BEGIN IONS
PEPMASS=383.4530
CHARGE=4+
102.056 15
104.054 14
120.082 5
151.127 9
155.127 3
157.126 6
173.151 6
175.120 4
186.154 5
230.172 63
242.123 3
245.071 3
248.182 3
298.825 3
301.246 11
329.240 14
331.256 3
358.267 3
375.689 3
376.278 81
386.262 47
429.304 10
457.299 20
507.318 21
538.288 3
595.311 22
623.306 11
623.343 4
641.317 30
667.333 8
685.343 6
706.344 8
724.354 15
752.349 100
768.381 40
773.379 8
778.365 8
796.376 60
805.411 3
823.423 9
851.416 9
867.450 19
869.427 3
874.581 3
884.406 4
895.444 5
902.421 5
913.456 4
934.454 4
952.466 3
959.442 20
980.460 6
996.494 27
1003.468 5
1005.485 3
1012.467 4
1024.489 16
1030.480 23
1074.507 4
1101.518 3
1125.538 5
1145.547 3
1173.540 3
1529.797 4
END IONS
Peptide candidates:
1. (+229.16)-VGAATEVEMK(+229.16) + a calcium ion in place of two protons (+37.947 Da) (site open): fairly high
Species: Cupriavidus necator
Observed mass: 1529.783 Da
Assignments: 376.278 y1, 507.318 y2, 773.379 y4, 902.421 y5, 1003.468 y6, 1074.507 y7, 1145.547 y8, 329.240 b1, 386.262 b2, 457.299 b3, 1024.489 b8, 884.406 y5-18, 301.246 a1, 358.267 a2, 429.304 a3, 996.494 a8, 102.056 imm. E, 104.054 imm. M, 230.172 cleaved tag

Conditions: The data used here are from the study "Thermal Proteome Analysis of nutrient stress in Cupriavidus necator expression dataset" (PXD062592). This sample is of Cupriavidus necator H16 origin. Experimental condition: strain: H16; material: cells. Proteolysis was carried out with trypsin. The mass spectrometer used for acquisition was Q Exactive. Processing: isotope clusters collapsed and converted to charge 1; other peaks left as measured.